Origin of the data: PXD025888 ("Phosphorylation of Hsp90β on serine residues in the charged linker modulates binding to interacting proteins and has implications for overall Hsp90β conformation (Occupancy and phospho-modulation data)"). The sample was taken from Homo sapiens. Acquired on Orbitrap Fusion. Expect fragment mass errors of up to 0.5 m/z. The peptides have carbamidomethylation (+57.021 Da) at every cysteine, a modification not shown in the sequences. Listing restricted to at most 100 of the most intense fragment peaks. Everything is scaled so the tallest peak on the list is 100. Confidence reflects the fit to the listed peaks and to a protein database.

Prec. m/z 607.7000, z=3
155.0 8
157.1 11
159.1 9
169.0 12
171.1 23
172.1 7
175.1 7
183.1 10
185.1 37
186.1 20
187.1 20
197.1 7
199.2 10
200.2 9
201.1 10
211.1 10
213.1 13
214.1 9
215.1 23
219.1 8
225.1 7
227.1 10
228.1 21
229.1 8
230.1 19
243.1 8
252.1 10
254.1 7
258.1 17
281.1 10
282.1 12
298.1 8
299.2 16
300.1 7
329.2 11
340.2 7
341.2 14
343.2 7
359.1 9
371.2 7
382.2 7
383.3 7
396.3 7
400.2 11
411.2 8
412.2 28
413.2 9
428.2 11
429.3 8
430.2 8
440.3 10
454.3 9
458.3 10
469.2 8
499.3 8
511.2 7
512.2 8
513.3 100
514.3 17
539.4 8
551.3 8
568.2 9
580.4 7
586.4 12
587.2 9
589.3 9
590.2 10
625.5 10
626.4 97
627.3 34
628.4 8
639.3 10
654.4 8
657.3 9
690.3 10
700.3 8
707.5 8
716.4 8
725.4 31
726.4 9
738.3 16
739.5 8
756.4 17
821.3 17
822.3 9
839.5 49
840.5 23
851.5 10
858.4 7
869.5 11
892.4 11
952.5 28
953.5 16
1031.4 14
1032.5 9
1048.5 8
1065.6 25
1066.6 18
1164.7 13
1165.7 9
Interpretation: GLSGLTQVLLNVLTLNR[Label:13C(6)15N(4)]
Match confidence: 99%
PTMs: a heavy SILAC label on R17
Formula: C74[13C]6H143N19[15N]4O24
Calculated mass: 1820.0759 Da
Precursor error: +1.2 ppm
Share of listed intensity explained: 53%
Protein match: Glutathione hydrolase 7 (GGT7, Q9UJ14)
Location: 569-585
Species: Homo sapiens
Observed mass: 1820.078 Da
Stretches of unproven order: G1-L2, G4-L5, T6-Q7
Fragment ions:
- 513.3: y4+
- 626.4: y5+
- 839.5: y7+
- 185.1: y1+
- 627.3: y5+ 13C
- 725.4: y6+
- 412.2: y3+
- 952.5: y8+
- 1065.6: y9+
- 171.1: b2+
- 840.5: y7+ 13C
- 230.1: a3+
- 1066.6: y9+ 13C
- 514.3: y4+ 13C
- 756.4: b8+
- 258.1: b3+
- 738.3: b8-H2O+
- 299.2: y2+
- 953.5: y8+ 13C
- 1164.7: y10+
- 282.1: y2-NH3+
- 428.2: b5+
- 400.2: a5+
- 869.5: b9+
- 851.5: b9-H2O+
- 639.3: b7-H2O+
- 726.4: y6+ 13C
- 413.2: y3+ 13C
- 1165.7: y10+ 13C
- 657.3: b7+
- 739.5: b8-H2O+ 13C
- 707.5: y6-H2O+
- 511.2: b6-H2O+